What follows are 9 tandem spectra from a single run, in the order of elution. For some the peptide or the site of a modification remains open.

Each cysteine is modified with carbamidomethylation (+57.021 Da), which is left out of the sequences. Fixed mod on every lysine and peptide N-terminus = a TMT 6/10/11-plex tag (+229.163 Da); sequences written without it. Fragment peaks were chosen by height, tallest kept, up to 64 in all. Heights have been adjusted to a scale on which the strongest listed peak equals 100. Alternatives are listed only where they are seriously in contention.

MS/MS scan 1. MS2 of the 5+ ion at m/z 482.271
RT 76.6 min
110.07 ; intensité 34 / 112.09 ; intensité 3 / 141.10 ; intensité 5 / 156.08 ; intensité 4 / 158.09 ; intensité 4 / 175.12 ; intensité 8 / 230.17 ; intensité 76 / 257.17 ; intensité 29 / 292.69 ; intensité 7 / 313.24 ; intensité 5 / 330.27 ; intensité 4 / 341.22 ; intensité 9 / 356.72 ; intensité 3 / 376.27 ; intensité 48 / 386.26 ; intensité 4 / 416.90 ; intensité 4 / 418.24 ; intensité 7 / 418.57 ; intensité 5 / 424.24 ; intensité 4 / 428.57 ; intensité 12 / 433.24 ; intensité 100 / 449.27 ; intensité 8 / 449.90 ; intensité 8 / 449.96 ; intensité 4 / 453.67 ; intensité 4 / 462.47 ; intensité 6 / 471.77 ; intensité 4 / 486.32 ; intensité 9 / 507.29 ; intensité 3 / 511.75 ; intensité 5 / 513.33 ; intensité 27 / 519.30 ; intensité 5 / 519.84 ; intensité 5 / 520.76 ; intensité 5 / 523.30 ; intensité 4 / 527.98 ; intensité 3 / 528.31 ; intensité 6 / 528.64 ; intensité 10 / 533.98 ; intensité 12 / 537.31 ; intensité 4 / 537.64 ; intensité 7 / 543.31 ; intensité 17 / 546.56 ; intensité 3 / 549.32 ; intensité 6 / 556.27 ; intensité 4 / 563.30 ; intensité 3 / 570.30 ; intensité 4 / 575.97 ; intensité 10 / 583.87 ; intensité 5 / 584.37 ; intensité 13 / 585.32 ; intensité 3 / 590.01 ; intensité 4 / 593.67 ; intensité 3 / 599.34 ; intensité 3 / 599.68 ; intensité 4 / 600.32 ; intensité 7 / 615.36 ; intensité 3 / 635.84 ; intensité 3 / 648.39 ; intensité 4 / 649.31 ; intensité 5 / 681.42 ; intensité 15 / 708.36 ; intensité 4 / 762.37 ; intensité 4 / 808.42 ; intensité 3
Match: RRTS[+79.9663]ETAEGAKPAHK selected as M+1 [more likely than not, 65%]; alternatively RRT[+79.9663]SETAEGAKPAHK selected as M+1 [less likely, 25%]
Too few site-determining ions to place the modification firmly.
Annotated peaks for the first candidate: 110.07 immonium H, 112.09 immonium R-17, 230.17 whole tag, 257.17 y2^2, 292.69 y3^2, 341.22 y4^2, 356.72 b4-98^2, 376.27 y1, 462.47 parent-98^5, 471.77 b6-98^2, 486.32 int(GAK), 507.29 b7-98^2, 511.75 b6-18^2, 513.33 y2, 519.84 y5^2, 520.76 b6^2, 556.27 b7^2, 575.97 b11^3, 583.87 y7^2, 584.37 y3, 600.32 b9-98^2, 615.36 int(EGAK), 635.84 b10-98^2, 648.39 y8^2, 649.31 b9^2, 681.42 y4

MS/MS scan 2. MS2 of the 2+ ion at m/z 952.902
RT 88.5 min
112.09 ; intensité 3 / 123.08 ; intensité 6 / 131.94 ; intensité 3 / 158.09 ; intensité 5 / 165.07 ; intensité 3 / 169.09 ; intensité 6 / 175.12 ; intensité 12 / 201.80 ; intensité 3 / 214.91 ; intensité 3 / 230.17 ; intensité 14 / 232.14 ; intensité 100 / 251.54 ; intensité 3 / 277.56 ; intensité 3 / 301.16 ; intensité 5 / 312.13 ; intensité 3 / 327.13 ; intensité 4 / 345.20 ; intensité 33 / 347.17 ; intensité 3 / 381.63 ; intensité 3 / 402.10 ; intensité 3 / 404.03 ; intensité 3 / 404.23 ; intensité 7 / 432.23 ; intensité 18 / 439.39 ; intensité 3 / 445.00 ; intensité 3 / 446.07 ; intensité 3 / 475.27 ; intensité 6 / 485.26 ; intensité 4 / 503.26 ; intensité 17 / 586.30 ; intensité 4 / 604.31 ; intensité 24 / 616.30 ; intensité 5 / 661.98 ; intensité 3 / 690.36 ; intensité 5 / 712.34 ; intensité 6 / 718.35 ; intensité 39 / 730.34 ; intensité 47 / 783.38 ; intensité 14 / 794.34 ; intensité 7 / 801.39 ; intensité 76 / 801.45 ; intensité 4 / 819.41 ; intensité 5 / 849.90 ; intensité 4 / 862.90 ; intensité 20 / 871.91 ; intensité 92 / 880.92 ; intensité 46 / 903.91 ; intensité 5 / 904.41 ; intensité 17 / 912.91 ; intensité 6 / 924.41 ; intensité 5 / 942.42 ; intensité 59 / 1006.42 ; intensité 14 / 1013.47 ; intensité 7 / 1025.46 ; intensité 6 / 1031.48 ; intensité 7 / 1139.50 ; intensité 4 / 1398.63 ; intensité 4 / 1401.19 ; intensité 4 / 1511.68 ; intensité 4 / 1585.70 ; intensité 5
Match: DSATNTPDNS[+79.9663]VM[+15.9949]N[+0.9840]GR [highly likely, 90%]
Chemical formula: C68[13C]4H119N21[15N]O34PS
Share of listed intensity explained: 48%
Annotated peaks: 112.09 immonium R-17, 158.09 y1-17, 175.12 y1, 230.17 whole tag, 232.14 y2, 327.13 int(PDN), 345.20 b1, 347.17 y3, 404.23 a2, 432.23 b2, 475.27 a3, 485.26 b3-18, 503.26 b3, 586.30 b4-18, 604.31 b4, 690.36 a5, 718.35 b5, 801.39 b6-18, 819.41 b6, 903.91 parent-98^2, 1013.47 b8-18, 1031.48 b8

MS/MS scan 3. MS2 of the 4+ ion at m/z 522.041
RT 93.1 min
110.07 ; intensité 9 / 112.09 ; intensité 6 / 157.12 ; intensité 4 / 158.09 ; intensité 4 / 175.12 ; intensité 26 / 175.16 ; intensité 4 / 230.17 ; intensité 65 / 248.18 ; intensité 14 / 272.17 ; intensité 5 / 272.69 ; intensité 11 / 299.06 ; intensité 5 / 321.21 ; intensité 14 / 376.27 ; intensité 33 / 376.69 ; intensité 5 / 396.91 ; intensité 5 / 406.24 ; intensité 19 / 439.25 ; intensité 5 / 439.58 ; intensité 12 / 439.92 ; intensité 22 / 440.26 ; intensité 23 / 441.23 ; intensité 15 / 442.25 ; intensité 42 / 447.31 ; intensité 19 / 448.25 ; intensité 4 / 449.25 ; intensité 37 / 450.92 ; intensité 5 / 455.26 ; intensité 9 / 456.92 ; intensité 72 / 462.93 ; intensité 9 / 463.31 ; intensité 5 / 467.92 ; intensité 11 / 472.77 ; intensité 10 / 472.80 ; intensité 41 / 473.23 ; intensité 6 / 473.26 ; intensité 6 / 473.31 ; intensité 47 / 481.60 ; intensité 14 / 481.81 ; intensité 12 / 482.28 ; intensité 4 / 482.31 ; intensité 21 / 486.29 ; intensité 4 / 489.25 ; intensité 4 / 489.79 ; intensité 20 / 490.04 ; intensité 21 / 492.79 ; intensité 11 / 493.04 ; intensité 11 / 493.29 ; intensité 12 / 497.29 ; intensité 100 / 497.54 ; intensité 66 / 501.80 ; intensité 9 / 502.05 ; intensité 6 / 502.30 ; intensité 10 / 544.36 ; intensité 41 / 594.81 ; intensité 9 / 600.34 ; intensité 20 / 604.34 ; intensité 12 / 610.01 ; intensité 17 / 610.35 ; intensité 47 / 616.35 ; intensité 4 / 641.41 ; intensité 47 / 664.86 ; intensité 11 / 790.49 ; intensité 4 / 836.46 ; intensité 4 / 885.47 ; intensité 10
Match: S[+79.9663]SSRTKEEPPAK selected as M+1 [less likely, 25%]; alternatively SS[+79.9663]SRTKEEPPAK selected as M+1 [less likely, 10%]; alternatively SSS[+79.9663]RTKEEPPAK selected as M+1 [less likely, 10%]
Too few site-determining ions to place the modification firmly.
Annotated peaks for the first candidate: 112.09 immonium R-17, 230.17 whole tag, 272.69 y3^2, 321.21 y4^2, 376.27 y1, 447.31 y2, 497.29 parent-98^4, 497.54 parent-98^4 13C, 544.36 y3, 616.35 int(KEE), 641.41 y4

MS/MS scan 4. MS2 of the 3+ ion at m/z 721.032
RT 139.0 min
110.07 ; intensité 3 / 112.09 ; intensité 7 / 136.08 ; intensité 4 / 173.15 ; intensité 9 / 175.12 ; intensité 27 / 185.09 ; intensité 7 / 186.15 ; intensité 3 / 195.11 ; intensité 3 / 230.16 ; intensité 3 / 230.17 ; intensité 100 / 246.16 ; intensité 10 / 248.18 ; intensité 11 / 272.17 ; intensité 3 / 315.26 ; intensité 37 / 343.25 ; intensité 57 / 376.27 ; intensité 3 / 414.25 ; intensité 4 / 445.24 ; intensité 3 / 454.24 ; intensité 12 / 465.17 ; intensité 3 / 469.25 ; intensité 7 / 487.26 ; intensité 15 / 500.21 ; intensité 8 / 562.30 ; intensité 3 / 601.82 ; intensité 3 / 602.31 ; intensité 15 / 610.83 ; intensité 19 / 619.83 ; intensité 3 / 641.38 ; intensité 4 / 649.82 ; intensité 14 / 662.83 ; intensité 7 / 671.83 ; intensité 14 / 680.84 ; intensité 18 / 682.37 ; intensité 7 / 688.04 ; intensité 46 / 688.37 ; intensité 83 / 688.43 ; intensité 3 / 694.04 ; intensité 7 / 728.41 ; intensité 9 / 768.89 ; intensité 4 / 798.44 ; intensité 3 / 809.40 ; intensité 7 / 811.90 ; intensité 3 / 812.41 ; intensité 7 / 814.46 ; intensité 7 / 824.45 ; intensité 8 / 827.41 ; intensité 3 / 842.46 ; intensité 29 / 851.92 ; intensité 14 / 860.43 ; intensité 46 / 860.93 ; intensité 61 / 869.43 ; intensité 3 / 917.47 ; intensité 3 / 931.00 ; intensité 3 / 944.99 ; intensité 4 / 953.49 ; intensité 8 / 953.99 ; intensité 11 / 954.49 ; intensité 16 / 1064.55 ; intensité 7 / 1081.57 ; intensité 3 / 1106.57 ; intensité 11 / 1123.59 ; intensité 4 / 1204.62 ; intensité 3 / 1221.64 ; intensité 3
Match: LPSGGSNPPS[+79.9663]LGGSRPGSAR selected as M+1 [more likely than not, 75%]; alternatively LPSGGSNPPSLGGS[+79.9663]RPGSAR selected as M+1 [less likely, 10%]
Too few site-determining ions to place the modification firmly.
Annotated peaks for the first candidate: 112.09 immonium R-17, 175.12 y1, 230.17 whole tag, 246.16 y2, 315.26 a1, 343.25 b1, 469.25 y5-18, 487.26 y5, 500.21 int(PSGGSN), 562.30 y12-98^2, 610.83 y13-98^2, 641.38 b5, 688.04 parent-98^3, 688.37 parent-98^3 13C, 728.41 b6, 811.90 y18-98^2, 812.41 y18-98^2 13C, 814.46 a7, 824.45 b7-18, 827.41 y9-17, 842.46 b7, 860.43 y19-98^2, 860.93 y19-98^2 13C, 1123.59 y12-98

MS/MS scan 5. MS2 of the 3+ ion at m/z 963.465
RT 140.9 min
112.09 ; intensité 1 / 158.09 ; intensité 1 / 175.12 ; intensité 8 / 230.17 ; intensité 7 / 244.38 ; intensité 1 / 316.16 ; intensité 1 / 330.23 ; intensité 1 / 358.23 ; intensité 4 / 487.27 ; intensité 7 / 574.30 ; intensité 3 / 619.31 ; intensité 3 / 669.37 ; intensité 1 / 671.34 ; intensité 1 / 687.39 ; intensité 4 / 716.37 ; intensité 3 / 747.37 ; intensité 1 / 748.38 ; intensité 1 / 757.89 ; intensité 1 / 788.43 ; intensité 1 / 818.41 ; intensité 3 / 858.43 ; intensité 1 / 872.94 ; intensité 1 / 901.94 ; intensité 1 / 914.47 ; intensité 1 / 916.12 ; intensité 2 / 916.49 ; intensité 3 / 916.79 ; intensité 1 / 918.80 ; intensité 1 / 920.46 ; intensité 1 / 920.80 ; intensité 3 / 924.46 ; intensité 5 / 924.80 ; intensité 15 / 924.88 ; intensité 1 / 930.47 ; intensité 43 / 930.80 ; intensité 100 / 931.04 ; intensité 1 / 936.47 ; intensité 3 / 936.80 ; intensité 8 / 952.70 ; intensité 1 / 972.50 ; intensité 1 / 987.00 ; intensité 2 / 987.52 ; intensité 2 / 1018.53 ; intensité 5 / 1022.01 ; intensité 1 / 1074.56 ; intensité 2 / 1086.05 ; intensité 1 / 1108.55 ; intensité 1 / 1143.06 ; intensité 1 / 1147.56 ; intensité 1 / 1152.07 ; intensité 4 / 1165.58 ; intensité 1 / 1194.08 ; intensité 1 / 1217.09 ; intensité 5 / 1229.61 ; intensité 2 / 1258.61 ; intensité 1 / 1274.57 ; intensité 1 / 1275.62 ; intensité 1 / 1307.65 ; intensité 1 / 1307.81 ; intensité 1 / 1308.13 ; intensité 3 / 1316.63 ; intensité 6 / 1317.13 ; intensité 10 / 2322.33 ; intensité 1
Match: QESLTQASGS[+79.9663]ASRQESLAQASGAASR selected as M+1 [about even, 60%]; alternatively QESLTQASGSAS[+79.9663]RQESLAQASGAASR selected as M+1 [less likely, 35%]
Too few site-determining ions to place the modification firmly.
Annotated peaks for the first candidate: 112.09 immonium R-17, 158.09 y1-17, 175.12 y1, 230.17 whole tag, 316.16 y3-17, 330.23 a1, 358.23 b1, 487.27 b2, 574.30 b3, 619.31 y7, 669.37 b4-18, 687.39 b4, 716.37 y14^2, 747.37 y8, 748.38 y8 13C, 757.89 b13-98^2, 788.43 b5, 818.41 y9, 858.43 y18-98^2, 901.94 y19-98^2, 914.47 y10-17, 916.49 b6, 930.47 parent-98^3, 930.80 parent-98^3 13C, 987.52 b7, 1018.53 y11, 1022.01 b18-98^2, 1074.56 b8, 1086.05 b19-98^2, 1108.55 y23-98^2, 1147.56 y12, 1152.07 y24-98^2, 1258.61 y13-17, 1275.62 y13, 1308.13 b25-98^2

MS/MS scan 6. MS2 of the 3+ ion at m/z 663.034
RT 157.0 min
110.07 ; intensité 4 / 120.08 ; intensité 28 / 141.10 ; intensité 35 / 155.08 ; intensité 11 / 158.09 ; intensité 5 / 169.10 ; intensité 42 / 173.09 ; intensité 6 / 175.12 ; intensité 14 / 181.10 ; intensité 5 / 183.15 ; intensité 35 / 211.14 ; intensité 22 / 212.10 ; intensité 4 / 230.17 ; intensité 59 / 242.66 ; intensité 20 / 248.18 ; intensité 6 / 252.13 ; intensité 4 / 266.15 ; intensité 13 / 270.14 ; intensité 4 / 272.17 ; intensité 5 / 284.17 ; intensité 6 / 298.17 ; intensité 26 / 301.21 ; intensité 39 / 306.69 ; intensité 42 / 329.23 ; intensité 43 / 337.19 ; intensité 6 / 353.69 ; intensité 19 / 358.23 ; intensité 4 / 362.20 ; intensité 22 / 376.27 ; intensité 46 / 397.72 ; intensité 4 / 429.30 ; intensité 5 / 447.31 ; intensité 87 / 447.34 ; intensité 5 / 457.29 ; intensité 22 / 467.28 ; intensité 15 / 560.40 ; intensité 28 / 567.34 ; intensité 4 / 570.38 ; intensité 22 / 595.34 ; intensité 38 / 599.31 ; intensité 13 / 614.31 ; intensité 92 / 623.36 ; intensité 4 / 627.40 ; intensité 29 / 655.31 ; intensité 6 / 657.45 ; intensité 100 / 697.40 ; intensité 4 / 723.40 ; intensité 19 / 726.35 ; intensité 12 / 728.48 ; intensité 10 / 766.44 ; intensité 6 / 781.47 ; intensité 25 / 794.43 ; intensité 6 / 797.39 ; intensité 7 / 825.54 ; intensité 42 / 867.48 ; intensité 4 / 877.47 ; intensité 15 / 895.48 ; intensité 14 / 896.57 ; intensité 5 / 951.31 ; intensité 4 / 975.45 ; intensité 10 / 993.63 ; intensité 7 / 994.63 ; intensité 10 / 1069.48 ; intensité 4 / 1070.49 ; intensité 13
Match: APS[+79.9663]QQATPAPAPLAK selected as M+1 [almost certain, 99%]
Chemical formula: C80[13C]8H147N20[15N]2O27P
Share of listed intensity explained: 60%
Annotated peaks: 141.10 int(PA-28), 155.08 int(AT-18), 169.10 int(PA), 173.09 int(AT), 183.15 int(PL-28), 211.14 int(PL), 230.17 whole tag, 252.13 int(ATP-18), 266.15 int(PAP), 270.14 int(ATP), 301.21 b1, 329.23 y4^2, 337.19 int(PAPA), 376.27 y1, 429.30 y2-18, 447.31 y2, 467.28 b3-98, 560.40 y3, 595.34 b4-98, 657.45 y4, 723.40 b5-98, 728.48 y5, 794.43 b6-98, 825.54 y6, 895.48 b7-98, 896.57 y7, 975.45 b7-18, 993.63 y8, 994.63 y8 13C

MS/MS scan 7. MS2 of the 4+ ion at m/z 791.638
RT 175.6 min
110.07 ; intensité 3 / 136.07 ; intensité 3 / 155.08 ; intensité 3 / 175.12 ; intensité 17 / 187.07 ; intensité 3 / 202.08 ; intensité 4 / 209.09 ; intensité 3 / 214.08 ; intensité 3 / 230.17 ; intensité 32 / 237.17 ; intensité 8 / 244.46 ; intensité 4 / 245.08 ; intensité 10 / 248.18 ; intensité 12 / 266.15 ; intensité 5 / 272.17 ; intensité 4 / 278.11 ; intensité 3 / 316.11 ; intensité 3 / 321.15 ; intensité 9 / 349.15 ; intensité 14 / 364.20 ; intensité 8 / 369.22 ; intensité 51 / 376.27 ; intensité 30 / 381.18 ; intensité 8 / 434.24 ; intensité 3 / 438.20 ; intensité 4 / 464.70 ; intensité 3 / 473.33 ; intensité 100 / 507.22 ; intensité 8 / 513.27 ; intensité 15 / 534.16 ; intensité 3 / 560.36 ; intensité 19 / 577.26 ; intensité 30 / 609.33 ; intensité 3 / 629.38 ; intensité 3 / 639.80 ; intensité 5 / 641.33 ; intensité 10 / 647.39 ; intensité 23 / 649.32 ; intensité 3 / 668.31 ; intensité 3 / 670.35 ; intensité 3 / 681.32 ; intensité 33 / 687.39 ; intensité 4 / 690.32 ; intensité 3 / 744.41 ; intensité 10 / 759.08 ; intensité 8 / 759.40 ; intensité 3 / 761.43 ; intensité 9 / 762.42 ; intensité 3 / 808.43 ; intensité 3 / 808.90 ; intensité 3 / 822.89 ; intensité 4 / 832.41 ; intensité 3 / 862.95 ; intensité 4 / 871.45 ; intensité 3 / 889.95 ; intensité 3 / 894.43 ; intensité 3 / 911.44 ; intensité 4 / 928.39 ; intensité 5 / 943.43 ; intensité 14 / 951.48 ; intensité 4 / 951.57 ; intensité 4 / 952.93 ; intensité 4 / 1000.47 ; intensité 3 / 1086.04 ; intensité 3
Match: M[+15.9949]MS[+79.9663]PRPPGVTPPAN[+0.9840]GSLADEANSSPK [more likely than not, 70%]; alternatively M[+15.9949]MS[+79.9663]PRPPGVTPPANGSLADEAN[+0.9840]SSPK [less likely, 10%]; alternatively M[+15.9949]MS[+79.9663]PRPPGVTPPANGSLADEANSSPK selected as M+1 [less likely, 5%]
Either deamidation, or the instrument picked a heavier isotope.
Annotated peaks for the first candidate: 155.08 int(PG), 187.07 int(AN[+0.9840]), 202.08 int(NS), 230.17 whole tag, 237.17 y2^2, 245.08 int(DE), 266.15 int(PPA), 272.17 y3-17^2, 316.11 int(ADE), 376.27 y1, 381.18 int(PPAN[+0.9840]), 438.20 int(PPAN[+0.9840]G), 464.70 b5^2, 473.33 y2, 560.36 y3, 577.26 b3-98, 629.38 y4-18, 639.80 b9^2, 641.33 b10-98^2, 647.39 y4, 681.32 b10-18^2, 690.32 b10^2, 744.41 y5-17, 761.43 y5, 822.89 b13^2, 928.39 b5, 943.43 b16-18^2

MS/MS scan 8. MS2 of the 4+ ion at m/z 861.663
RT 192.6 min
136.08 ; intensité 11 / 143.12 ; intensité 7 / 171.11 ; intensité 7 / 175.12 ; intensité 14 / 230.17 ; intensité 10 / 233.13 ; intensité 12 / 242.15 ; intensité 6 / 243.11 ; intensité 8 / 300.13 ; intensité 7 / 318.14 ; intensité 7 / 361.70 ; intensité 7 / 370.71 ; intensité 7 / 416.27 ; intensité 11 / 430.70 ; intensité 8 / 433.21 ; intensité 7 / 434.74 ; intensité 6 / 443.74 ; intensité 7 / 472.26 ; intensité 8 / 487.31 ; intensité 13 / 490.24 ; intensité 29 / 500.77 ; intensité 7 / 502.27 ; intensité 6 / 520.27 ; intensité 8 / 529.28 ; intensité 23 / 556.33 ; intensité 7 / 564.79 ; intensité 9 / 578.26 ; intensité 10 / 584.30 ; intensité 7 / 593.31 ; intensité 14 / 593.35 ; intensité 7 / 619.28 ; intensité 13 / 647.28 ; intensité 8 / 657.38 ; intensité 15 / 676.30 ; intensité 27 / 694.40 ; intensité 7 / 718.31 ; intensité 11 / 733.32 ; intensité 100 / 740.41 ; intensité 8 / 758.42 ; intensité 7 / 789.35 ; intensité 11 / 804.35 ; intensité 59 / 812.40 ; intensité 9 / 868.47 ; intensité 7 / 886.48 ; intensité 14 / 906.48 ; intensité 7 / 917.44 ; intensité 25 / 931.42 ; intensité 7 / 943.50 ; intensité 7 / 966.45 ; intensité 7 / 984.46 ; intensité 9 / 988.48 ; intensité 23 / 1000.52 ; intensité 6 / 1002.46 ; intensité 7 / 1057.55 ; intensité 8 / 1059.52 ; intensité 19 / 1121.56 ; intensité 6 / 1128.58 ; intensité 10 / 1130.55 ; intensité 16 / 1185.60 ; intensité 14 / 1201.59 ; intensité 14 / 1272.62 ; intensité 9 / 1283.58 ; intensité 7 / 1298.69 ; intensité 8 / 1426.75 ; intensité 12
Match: SVAS[+79.9663]TTQGGGAGLQPYGSGGGAAAAAALAGGEGGGGSR selected as M+1 [more likely than not, 80%]; alternatively SVAST[+79.9663]TQGGGAGLQPYGSGGGAAAAAALAGGEGGGGSR selected as M+1 [less likely, 15%]
Too few site-determining ions to place the modification firmly.
Annotated peaks for the first candidate: 136.08 immonium Y, 143.12 int(VA-28), 171.11 int(VA), 175.12 y1, 230.17 whole tag, 242.15 int(LQ), 243.11 int(QGG), 300.13 int(QGGG), 318.14 int(PYG), 416.27 b2, 433.21 y5, 487.31 b3, 490.24 y6, 502.27 int(LQPY), 556.33 b4-98, 619.28 y7, 657.38 b5-98, 676.30 y8, 733.32 y9, 758.42 b6-98, 804.35 y10, 886.48 b7-98, 917.44 y11, 943.50 b8-98, 966.45 b7-18, 984.46 b7, 988.48 y12, 1000.52 b9-98, 1057.55 b10-98, 1059.52 y13, 1128.58 b11-98, 1130.55 y14, 1185.60 b12-98, 1201.59 y15, 1272.62 y16, 1283.58 b12, 1298.69 b13-98, 1426.75 b14-98

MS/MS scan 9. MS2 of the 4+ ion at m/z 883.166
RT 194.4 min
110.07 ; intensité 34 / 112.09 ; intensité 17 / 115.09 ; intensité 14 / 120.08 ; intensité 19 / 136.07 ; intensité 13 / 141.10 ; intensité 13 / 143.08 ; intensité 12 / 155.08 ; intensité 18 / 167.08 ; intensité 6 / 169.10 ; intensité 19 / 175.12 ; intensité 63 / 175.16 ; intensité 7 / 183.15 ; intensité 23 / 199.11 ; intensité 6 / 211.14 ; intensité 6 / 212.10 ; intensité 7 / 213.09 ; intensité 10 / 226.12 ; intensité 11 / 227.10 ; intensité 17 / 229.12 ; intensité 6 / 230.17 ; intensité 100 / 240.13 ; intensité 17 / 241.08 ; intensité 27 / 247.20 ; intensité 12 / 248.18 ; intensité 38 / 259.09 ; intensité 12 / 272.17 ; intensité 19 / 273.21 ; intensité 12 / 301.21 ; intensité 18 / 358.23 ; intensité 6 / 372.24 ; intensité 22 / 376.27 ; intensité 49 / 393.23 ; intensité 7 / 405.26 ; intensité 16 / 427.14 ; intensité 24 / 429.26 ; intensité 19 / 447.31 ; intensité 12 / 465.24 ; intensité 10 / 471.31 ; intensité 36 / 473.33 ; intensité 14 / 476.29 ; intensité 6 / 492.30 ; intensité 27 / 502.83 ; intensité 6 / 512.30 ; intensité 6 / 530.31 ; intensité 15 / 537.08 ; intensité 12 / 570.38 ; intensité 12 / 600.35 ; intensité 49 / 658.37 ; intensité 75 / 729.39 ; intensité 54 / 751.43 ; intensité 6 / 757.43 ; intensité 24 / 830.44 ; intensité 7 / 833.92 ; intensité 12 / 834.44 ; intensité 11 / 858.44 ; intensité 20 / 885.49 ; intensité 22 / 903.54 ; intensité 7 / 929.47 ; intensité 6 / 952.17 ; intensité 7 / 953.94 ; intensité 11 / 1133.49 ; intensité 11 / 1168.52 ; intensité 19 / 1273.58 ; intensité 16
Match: AGATQVQPLAGADDFFGRPDMMAGNSVT[+79.9663]HTR selected as M+2 [less likely, 35%]; alternatively AGATQVQPLAGADDFFGRPDMMAGNS[+79.9663]VTHTR selected as M+2 [less likely, 30%]; alternatively AGATQVQPLAGADDFFGRPDMMAGN[+0.9840]S[+79.9663]VTHTR selected as M+1 [less likely, 10%]; alternatively AGATQVQPLAGADDFFGRPDMMAGNSVTHT[+79.9663]R selected as M+2 [less likely, 10%]
Annotated peaks for the first candidate: 110.07 immonium H, 112.09 immonium R-17, 120.08 immonium F, 175.12 y1, 230.17 whole tag, 273.21 a1, 301.21 b1, 358.23 b2, 429.26 b3, 512.30 b4-18, 530.31 b4, 658.37 b5, 757.43 b6, 885.49 b7

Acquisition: The sample was taken from Chlamydomonas reinhardtii. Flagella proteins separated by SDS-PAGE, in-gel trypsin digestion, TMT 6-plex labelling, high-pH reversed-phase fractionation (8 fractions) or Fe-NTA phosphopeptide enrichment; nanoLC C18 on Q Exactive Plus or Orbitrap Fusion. Peptides were generated by digestion with trypsin. For these spectra the fragmentation method was HCD.